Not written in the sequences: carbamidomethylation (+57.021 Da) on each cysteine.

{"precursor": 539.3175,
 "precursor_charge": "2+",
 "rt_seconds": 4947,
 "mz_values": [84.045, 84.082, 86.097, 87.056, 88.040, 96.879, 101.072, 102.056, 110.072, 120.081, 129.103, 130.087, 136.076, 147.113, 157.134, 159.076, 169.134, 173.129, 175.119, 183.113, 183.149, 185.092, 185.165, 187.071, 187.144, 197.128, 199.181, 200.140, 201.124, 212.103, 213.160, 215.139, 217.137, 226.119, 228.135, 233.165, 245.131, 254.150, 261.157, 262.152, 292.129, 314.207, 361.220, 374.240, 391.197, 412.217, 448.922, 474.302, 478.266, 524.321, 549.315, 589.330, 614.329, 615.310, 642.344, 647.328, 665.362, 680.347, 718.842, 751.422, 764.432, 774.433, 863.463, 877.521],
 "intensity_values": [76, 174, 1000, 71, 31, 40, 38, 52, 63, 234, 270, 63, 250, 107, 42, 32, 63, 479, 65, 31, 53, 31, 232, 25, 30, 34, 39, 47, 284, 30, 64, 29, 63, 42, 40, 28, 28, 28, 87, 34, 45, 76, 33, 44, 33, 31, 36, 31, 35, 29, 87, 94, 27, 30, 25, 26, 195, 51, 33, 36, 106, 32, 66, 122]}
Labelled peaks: 147.113 is y1 +K | 261.157 is y2 +N | 374.240 is y3 +I | 665.362 is y5 +YQ | 764.432 is y6 +V | 877.521 is y7 +L | 201.124 is b2 +SI | 314.207 is b3 +L | 129.103 is y1-H2O | 130.087 is y1-NH3 | 183.113 is b2-H2O | 173.129 is a2 | 185.165 is internal LV-CO | 200.140 is internal IN-CO | 213.160 is internal LV | 228.135 is internal IN | 292.129 is internal YQ | 391.197 is internal VYQ | 84.045 is imm Q-NH3 | 84.082 is imm K-NH3 | 86.097 is imm L/I | 87.056 is imm N | 101.072 is imm Q | 136.076 is imm Y
Rank 1: SILVYQINK [99%]
Modifications: none
Formula: C50H84N12O14
Theoretical neutral mass: 1076.6230 Da
Cleavages seen: 6 of 8
Stretches of unproven order: S1-I2, Y5-Q6

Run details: Derived from Saccharomyces cerevisiae. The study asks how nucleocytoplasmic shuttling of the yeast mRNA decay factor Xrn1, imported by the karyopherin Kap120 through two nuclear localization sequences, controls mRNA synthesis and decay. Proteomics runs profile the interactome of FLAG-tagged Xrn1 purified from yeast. Conditions of this sample: treatment: anti-FLAG pull-down (bait Xrn1-FLAG); extract: SDS-PAGE in-gel tryptic digest. Proteins were subjected to digestion with trypsin. Instrument: Q Exactive (fragmentation by HCD).